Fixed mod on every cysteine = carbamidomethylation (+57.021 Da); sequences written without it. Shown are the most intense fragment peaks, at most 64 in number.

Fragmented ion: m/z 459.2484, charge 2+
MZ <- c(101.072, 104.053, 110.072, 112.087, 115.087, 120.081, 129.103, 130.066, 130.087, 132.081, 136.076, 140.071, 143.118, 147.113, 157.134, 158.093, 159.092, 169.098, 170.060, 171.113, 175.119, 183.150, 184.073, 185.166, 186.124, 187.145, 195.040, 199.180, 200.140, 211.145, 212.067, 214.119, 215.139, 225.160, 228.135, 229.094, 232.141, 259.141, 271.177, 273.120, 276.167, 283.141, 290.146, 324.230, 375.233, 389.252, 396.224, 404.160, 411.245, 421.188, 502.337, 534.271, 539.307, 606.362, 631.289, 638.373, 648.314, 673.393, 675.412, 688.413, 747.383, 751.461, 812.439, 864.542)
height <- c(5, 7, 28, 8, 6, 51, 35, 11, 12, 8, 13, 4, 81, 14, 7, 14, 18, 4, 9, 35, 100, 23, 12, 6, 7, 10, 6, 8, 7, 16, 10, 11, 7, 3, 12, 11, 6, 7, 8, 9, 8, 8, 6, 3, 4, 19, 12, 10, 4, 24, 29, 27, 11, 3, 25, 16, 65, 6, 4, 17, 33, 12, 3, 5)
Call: GLVNLMDR
Estimated confidence: firm
PTMs: none; Molecular formula: C38H68N12O12S; Theoretical neutral mass: 916.4800 Da; Precursor error: +2.4 ppm; Matched intensity: 48%; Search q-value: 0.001; Source protein: 2-hydroxyacid dehydrogenase (NCU05050, Q7RXD4); Species: Neurospora crassa; Neutral mass: 916.482 Da; Order not fixed by the main ion series: G1-L2
Peak identities: 175.119 y1, 290.146 y2, 421.188 y3, 534.271 y4, 648.314 y5, 747.383 y6, 171.113 b2, 158.093 y1-NH3, 273.120 y2-NH3, 404.160 y3-NH3, 631.289 y5-NH3, 143.118 a2, 186.124 int(VN-CO), 200.140 int(NL-CO), 214.119 int(VN), 228.135 int(NL), 104.053 imm. M, 112.087 imm. R-NH3

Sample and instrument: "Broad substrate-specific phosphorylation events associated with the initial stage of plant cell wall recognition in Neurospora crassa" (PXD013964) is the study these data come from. Taxonomy: Neurospora crassa. Experimental condition: strain: FGSC 2489; genotype: wild type; medium: Vogel's salts, pre-grown on 2% sucrose; treatment: cellobiose; dose: 0.5%; time: 2 minute. Protease used: trypsin. For these measurements the instrument was Q Exactive.